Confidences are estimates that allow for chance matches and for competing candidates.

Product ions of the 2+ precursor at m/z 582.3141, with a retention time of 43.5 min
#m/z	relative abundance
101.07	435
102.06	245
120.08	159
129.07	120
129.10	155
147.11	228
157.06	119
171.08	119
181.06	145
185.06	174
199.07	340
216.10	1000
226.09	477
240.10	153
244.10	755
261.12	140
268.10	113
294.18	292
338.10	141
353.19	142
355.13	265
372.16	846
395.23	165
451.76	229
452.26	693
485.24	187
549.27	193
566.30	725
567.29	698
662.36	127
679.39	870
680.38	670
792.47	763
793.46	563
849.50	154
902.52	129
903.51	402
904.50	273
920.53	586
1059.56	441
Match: NEQLLNGTFK, 99%
Modified residues: none; Precursor error: +13.2 ppm; Matched intensity: 69%; Backbone bonds with an ion: 8 of 9; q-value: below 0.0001; Protein: ArgE/DapE family deacylase (KII88_01210, A0AB35FXL8); Observed mass: 1162.614 Da; Order not fixed by the main ion series: N1-E2
Peak assignments: y1 = 147.11, y2 = 294.18, y3 = 395.23, y4 = 452.26, y5 = 566.30, y6 = 679.39, y7 = 792.47, y8 = 920.53, b2 = 244.10, b3 = 372.16, b4 = 485.24, y1-H2O = 129.10, y5-NH3 = 549.27, y6-NH3 = 662.36, y8-H2O = 902.52, y8-NH3 = 903.51, y8-H2O²⁺ = 451.76, b2-H2O = 226.09, b3-NH3 = 355.13, a2 = 216.10, immonium Q = 101.07, immonium E = 102.06, immonium F = 120.08

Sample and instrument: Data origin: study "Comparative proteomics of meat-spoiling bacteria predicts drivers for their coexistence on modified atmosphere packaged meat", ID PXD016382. Recorded for this sample: material: bacterial cells; medium: meat simulation medium; time: exponential growth phase. Enzyme: trypsin. Measured on Q Exactive HF-X (HCD).